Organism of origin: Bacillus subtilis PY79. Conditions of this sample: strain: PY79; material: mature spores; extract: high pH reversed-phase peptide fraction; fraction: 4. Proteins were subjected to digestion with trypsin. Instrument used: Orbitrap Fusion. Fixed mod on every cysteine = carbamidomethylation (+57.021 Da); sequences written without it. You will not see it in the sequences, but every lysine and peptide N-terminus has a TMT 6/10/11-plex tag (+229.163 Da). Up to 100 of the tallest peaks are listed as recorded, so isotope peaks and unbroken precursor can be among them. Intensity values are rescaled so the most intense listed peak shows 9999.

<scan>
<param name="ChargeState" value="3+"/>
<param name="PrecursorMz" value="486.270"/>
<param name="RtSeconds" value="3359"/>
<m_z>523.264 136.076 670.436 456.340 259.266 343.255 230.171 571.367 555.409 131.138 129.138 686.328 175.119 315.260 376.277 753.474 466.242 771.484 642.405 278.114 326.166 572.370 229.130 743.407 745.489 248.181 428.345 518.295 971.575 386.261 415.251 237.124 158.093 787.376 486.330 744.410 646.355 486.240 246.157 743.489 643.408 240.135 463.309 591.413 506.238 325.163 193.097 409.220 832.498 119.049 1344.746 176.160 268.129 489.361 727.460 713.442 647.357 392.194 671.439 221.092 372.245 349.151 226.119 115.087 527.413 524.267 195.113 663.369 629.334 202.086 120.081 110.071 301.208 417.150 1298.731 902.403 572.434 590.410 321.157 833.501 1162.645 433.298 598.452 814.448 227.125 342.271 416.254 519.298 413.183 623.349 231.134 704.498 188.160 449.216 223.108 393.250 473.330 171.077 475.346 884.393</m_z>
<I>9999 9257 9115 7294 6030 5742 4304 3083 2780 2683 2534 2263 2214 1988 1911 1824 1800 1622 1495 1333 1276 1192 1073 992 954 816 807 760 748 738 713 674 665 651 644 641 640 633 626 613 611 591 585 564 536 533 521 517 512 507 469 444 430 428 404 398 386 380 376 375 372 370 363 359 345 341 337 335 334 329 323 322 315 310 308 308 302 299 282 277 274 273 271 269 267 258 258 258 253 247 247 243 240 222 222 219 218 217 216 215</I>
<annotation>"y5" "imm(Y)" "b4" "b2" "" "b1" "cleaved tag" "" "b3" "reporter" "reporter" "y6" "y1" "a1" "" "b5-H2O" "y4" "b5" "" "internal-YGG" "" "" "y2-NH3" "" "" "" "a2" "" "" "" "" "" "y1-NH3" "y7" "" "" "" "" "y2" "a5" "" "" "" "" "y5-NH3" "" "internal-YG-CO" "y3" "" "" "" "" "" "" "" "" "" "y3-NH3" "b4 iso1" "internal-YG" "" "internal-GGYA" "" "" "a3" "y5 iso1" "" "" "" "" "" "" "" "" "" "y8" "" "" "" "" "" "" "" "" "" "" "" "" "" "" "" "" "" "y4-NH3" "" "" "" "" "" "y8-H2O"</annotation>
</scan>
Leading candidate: IIVDTYGGYAR (99%)
Mods: only the fixed ones
Chemical formula: C64[13C]4H106N15[15N]O19
Calculated mass: 1455.7925 Da
Matched intensity: 65%
Backbone bonds with an ion: 10 of 10
Protein's organism: Bacillus subtilis
Stretches of unproven order: none